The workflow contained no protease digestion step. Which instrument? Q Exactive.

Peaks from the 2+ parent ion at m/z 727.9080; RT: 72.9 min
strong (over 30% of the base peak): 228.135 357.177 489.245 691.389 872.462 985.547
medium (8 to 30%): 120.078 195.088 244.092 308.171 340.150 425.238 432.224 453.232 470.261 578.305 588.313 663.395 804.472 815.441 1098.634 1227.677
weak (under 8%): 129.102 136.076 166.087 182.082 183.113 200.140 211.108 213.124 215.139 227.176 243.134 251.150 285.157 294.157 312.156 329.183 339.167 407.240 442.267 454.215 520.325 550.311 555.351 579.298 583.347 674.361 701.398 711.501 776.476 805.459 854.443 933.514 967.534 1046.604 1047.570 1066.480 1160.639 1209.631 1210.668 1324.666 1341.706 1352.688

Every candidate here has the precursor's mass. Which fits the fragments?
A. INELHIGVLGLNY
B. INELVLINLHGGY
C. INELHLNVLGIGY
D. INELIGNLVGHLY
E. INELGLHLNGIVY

D - INELIGNLVGHLY. How many b and y ions does each candidate match? 9 for A, 8 for B, 10 for C, 16 for D and 9 for E.

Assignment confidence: confident
Annotation:
136.076 → imm(Y)
182.082 → y1
195.088 → int(GH)
200.140 → a2
211.108 → b2-NH3
215.139 → int(EL-CO)
227.176 → int(LI)
228.135 → b2
243.134 → int(EL)
244.092 → int(NE)
251.150 → int(HL)
285.157 → int(IGN)
294.157 → int(VGH)
308.171 → int(GHL)
329.183 → a3
339.167 → b3-H2O
340.150 → b3-NH3
357.177 → b3
407.240 → int(LVGH)
432.224 → y3
442.267 → a4
453.232 → b4-NH3
470.261 → b4
489.245 → y4
555.351 → a5
583.347 → b5
588.313 → y5
701.398 → y6
815.441 → y7
872.462 → y8
985.547 → y9
1098.634 → y10
1160.639 → b11
1227.677 → y11
1341.706 → y12